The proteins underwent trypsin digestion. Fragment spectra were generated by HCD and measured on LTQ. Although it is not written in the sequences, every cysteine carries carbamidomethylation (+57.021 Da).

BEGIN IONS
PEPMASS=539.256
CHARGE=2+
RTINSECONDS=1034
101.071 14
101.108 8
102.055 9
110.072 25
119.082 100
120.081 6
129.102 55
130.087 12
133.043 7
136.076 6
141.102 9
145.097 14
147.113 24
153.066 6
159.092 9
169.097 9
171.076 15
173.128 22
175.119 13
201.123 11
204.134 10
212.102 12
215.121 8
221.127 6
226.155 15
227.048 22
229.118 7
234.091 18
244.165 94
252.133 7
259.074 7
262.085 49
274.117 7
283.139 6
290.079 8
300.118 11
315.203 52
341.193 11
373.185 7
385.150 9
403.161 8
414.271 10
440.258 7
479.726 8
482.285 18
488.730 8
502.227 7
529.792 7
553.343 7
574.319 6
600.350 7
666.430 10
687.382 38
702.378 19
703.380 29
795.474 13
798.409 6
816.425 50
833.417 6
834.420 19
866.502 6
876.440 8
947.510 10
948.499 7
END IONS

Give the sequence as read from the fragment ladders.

Precursor neutral mass is 1076.497 Da (m/z 539.256, charge state 2+).

The y series goes from the C-terminus, and its starting value is water plus a proton (19.018):
y1 147.113: +128.095 = K
y2 244.165: +97.052 = P
y3 315.203: +71.038 = A
y4 414.271: +99.068 = V
y5 600.350: +186.079 = W
y6 687.382: +87.032 = S
y7 816.425: +129.043 = E
Going from the last y ion to the whole peptide (MH+): 261.08 = a gap that fits C(+57.02) + T, or M(+15.99) + N (order open)

From these steps alone: <261.08>ESWVAPK.

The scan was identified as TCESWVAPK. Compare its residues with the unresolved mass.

261.08 Da is TC[+57.0215], whose residues add up to 261.078.
The peptide's calculated mass is 1076.496 Da.

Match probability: 99%
Marked peaks:
imm K	101.108
imm E	102.055
y1-18	129.102
y1-17	130.087
imm C(cam)	133.043
y1	147.113
imm W	159.092
y2-18	226.155
a2	234.091
y2	244.165
b2	262.085
y3	315.203
SWV internal	373.185
ESW-18 internal	385.150
ESW internal	403.161
y4	414.271
y8-18^2	479.726
y8^2	488.730
ESWV internal	502.227
y5	600.350
y6	687.382
y7-18	798.409
y7	816.425